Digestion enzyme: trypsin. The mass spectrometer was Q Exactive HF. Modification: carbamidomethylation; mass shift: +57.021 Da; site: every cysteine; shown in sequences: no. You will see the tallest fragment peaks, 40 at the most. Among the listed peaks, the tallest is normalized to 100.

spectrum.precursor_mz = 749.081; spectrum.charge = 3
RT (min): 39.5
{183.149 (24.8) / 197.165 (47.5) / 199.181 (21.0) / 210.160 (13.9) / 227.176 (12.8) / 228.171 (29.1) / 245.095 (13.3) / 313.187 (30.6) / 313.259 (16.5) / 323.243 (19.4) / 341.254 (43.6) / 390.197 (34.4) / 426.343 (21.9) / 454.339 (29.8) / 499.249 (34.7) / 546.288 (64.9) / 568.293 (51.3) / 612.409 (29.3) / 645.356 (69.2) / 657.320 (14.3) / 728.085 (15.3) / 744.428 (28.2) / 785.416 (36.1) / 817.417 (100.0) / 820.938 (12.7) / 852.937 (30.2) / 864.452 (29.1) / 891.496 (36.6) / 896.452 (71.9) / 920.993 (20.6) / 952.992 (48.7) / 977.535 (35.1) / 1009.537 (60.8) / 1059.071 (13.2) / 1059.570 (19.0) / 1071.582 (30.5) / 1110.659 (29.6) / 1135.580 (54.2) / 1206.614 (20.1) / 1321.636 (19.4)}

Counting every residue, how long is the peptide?
21 amino acid residues.

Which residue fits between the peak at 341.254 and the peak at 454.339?
gap=113.085; residue=leucine or isoleucine (L/I); residue mass=113.084

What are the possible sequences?
KVIISAPSKDAPM[+15.9949]FVVGVNEK (prob. 99%)

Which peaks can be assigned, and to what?
y3 = 390.197, y5 = 546.288, y6 = 645.356, y7 = 744.428, y8 = 891.496, y10 = 1135.580, y10++ = 568.293, y11 = 1206.614, y12 = 1321.636, y15++ = 817.417, y16++ = 852.937, y17++ = 896.452, y18++ = 952.992, y19++ = 1009.537, y20++ = 1059.071, b2 = 228.171, b3 = 341.254, b4 = 454.339, b6 = 612.409, b11 = 1110.659, y10-CH4SO = 1071.582, y15-CH4SO++ = 785.416, y16-CH4SO++ = 820.938, y17-CH4SO++ = 864.452, y18-CH4SO++ = 920.993, y19-CH4SO++ = 977.535, b2-H2O = 210.160, b3-H2O = 323.243, a3 = 313.259, a4 = 426.343, internal II-CO = 199.181, internal II = 227.176, internal PM[+15.9949] = 245.095, internal PSK = 313.187, internal PSKDA = 499.249, y20++ isotope = 1059.570

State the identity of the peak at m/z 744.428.
The ion y7 accounts for m/z 744.428: the last 7 residues (VVGVNEK), charge 1+.